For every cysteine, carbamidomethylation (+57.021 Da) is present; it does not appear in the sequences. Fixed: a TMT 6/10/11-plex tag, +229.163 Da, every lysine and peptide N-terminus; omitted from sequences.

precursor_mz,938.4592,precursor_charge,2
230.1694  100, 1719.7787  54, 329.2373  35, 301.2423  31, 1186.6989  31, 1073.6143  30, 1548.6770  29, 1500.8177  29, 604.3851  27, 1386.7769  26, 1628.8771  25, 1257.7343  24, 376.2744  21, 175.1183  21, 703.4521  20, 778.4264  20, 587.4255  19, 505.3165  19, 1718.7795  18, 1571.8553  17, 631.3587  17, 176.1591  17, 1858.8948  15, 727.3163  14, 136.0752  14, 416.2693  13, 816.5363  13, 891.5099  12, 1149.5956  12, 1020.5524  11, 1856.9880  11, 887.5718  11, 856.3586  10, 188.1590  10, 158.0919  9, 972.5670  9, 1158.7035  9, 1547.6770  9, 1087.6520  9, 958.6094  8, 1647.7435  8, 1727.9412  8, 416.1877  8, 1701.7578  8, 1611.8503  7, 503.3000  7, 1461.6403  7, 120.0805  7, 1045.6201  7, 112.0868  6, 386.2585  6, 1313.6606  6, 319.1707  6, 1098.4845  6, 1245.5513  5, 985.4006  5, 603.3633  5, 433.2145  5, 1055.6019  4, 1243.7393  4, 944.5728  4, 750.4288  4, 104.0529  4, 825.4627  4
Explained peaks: y1 +R at 175.12; y3 +GS at 319.17; y4 +N at 433.21; y6 +YM at 727.32; y7 +E at 856.36; y8 +E at 985.40; y9 +L at 1098.48; y10 +F at 1245.55; y13 +SSQ at 1547.68; b1 +V at 329.24; b2 +S at 416.27; b3 +S at 503.30; b4 +Q at 631.36; b5 +F at 778.43; b6 +L at 891.51; b7 +E at 1020.55; b8 +E at 1149.60; y1-NH3 at 158.09; y4-NH3 at 416.19; a1 at 301.24; a4 at 603.36; a5 at 750.43; imm(M) at 104.05; imm(R-NH3) at 112.09; imm(F) at 120.08; imm(Y) at 136.08; whole tag at 230.17
Proposed sequence: VSSQFLEEYMNGSR [confident, 99%]
Modifications: only the fixed ones
Chemical formula: C78[13C]4H127N20[15N]O27S
Explained intensity: 41%
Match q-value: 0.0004
Precursor neutral mass: 1874.904 Da

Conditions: This sample is of Nematostella vectensis origin. Sample conditions: material: decellularized mesoglea (extracellular matrix). Proteins were subjected to digestion with trypsin. Analysis was carried out on Q Exactive.